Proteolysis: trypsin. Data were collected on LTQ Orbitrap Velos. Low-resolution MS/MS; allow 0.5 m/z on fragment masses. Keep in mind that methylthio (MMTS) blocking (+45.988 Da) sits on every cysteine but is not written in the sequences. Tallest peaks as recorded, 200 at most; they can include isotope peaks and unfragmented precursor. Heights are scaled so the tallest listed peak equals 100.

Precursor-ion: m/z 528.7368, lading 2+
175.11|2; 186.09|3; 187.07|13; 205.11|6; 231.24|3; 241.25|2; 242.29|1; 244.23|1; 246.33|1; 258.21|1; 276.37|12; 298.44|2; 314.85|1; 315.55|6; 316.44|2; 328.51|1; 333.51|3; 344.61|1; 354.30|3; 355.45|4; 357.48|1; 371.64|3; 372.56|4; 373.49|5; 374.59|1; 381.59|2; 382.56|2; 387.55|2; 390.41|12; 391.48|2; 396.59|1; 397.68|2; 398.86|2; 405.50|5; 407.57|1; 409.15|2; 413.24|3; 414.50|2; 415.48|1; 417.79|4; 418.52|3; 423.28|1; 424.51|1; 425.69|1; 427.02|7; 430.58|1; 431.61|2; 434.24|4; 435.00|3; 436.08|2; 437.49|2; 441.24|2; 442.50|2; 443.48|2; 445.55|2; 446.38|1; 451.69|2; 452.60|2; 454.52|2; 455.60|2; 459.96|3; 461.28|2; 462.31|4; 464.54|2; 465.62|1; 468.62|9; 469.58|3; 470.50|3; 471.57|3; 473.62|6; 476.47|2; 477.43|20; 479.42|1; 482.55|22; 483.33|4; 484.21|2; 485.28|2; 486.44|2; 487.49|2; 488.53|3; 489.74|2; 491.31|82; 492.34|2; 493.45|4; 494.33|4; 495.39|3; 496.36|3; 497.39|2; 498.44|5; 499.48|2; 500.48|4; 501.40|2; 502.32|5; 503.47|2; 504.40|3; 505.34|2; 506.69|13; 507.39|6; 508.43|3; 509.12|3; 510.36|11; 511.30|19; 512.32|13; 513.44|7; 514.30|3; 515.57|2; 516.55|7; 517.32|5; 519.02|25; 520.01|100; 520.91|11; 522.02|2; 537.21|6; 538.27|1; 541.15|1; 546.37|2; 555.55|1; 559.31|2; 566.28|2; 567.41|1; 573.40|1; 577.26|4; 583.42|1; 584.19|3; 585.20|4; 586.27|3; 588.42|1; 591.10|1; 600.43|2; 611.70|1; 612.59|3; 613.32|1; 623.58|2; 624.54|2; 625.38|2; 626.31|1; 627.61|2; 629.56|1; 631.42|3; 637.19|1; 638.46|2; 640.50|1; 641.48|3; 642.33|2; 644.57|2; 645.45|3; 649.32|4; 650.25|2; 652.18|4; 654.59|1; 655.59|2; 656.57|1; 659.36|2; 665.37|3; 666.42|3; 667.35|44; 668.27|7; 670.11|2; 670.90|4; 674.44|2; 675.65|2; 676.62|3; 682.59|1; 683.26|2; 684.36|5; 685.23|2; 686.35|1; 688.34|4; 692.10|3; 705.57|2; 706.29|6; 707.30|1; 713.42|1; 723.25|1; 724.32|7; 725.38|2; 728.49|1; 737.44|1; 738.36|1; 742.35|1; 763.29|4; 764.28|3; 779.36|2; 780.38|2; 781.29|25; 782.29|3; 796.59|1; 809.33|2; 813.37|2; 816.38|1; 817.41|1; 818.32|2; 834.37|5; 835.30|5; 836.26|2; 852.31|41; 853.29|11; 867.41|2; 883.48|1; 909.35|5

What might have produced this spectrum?
FKEDFGQEG
Conf.: 0.99

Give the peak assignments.
187.07 -> y2-H2O; 205.11 -> y2; 276.37 -> b2; 390.41 -> y4; 391.48 -> y4 13C; 491.31 -> b8++; 520.01 -> p-H2O++; 537.21 -> y5; 538.27 -> y5 13C; 649.32 -> b5-H2O; 652.18 -> y6; 667.35 -> b5; 668.27 -> b5 13C; 706.29 -> b6-H2O; 707.30 -> b6-H2O 13C; 724.32 -> b6; 725.38 -> b6 13C; 763.29 -> y7-H2O; 781.29 -> y7; 782.29 -> y7 13C; 834.37 -> b7-H2O; 852.31 -> b7; 853.29 -> b7 13C; 909.35 -> y8

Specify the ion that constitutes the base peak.
The m/z 520.01 peak is p-H2O++, meaning the whole peptide after loss of water.

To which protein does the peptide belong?
vesicle-fusing ATPase (BEMITA_LOCUS4357, A0A9P0A6H9), residues 431 to 439.

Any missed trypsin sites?
1 missed, following K2.